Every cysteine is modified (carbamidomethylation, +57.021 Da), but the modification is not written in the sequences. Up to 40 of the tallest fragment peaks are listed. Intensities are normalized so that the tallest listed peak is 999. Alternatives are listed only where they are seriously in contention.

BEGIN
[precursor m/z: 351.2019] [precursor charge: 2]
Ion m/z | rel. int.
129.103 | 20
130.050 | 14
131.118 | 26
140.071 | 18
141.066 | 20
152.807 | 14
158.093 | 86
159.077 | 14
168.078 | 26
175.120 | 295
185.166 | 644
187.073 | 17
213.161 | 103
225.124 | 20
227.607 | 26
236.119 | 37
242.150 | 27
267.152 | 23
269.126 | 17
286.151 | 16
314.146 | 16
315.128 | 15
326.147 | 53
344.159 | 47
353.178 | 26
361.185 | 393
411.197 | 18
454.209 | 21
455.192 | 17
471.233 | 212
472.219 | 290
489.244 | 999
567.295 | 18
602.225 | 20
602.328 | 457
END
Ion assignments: 175.120 -> y1 +R, 489.244 -> y5, 602.328 -> y6 +L, 213.161 -> b2 +VL, 158.093 -> y1-NH3, 286.151 -> y2-H2O, 471.233 -> y5-H2O, 472.219 -> y5-NH3, 236.119 -> y5-H2O^2, 185.166 -> a2, 315.128 -> int GGAE
Putative peptide: VLGGAER, probability 0.80; anything else, probability 0.20
Measured neutral mass: 700.389 Da

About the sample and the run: The sample was prepared from Arabidopsis thaliana. Proteolysis: trypsin. Acquisition was done on Q Exactive.